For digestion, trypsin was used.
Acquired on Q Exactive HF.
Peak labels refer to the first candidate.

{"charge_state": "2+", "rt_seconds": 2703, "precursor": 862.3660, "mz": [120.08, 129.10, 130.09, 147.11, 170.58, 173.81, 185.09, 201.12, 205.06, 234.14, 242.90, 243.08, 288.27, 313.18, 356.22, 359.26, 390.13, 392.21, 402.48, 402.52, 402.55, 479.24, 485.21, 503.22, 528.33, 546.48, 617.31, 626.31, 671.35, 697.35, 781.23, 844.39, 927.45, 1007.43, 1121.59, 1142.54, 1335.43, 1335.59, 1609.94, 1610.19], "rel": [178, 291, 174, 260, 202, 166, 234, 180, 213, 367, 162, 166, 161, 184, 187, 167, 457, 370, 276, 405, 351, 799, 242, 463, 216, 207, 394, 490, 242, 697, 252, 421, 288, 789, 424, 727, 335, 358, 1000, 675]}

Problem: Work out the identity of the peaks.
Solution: 120.08 is F immonium | 129.10 is y1-H2O | 130.09 is y1-NH3 | 147.11 is y1 | 205.06 is b2 | 234.14 is y2 | 392.21 is y4 | 479.24 is y5 | 626.31 is y6 | 697.35 is y7 | 844.39 is y8 | 927.45 is y9-CH4SO | 1142.54 is y11-CH4SO | 1335.59 is y12

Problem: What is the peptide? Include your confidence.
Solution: {"M[Oxidation]GPSENTFM[Oxidation]AFSSASK": 0.99}

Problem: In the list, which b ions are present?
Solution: b2.

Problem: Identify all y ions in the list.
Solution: y1, y2, y4, y5, y6, y7, y8 and y12.